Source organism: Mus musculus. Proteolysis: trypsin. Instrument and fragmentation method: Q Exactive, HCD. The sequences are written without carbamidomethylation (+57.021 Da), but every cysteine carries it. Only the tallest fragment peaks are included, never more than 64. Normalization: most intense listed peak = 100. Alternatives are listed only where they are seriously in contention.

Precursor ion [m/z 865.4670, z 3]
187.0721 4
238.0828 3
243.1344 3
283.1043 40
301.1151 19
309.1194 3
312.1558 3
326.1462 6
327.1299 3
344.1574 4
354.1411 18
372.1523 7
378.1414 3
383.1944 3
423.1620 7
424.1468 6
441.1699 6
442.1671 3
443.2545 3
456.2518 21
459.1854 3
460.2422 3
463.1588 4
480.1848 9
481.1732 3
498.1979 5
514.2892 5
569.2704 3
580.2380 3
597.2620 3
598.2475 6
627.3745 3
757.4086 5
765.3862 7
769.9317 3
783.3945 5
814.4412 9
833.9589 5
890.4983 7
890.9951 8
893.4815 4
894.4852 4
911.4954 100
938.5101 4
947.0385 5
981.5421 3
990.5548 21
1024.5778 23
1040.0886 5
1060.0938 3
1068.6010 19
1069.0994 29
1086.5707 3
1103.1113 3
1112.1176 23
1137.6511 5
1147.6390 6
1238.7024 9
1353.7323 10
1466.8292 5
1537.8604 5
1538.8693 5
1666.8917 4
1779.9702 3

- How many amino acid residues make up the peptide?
  Peptide length = 25 residues.

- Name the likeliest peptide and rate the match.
  EGNASGVSLLEALDTILPPTRPTDK (prob. 99%)

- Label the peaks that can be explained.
  460.2422 -> y4 | 814.4412 -> y7 | 911.4954 -> y8 | 456.2518 -> y8^2+ | 1024.5778 -> y9 | 1137.6511 -> y10 | 1238.7024 -> y11 | 1353.7323 -> y12 | 1466.8292 -> y13 | 1537.8604 -> y14 | 1666.8917 -> y15 | 833.9589 -> y15^2+ | 1779.9702 -> y16 | 890.4983 -> y16^2+ | 947.0385 -> y17^2+ | 990.5548 -> y18^2+ | 1040.0886 -> y19^2+ | 1068.6010 -> y20^2+ | 1112.1176 -> y21^2+ | 1147.6390 -> y22^2+ | 187.0721 -> b2 | 301.1151 -> b3 | 372.1523 -> b4 | 459.1854 -> b5 | 893.4815 -> y8-18 | 981.5421 -> y18-18^2+ | 1060.0938 -> y20-17^2+ | 1103.1113 -> y21-18^2+ | 283.1043 -> b3-18 | 354.1411 -> b4-18 | 441.1699 -> b5-18 | 498.1979 -> b6-18 | 597.2620 -> b7-18 | 598.2475 -> b7-17 | 344.1574 -> a4 | 243.1344 -> internal-LE | 890.9951 -> y16^2+ isotope | 894.4852 -> y8-18 isotope | 1069.0994 -> y20^2+ isotope | 1538.8693 -> y14 isotope

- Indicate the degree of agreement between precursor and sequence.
  The calculated m/z is 865.4606, so the error is +7.4 ppm.

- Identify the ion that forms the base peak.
  m/z 911.4954 is assigned as y8, that is, the last 8 residues (PPTRPTDK), charge 1+.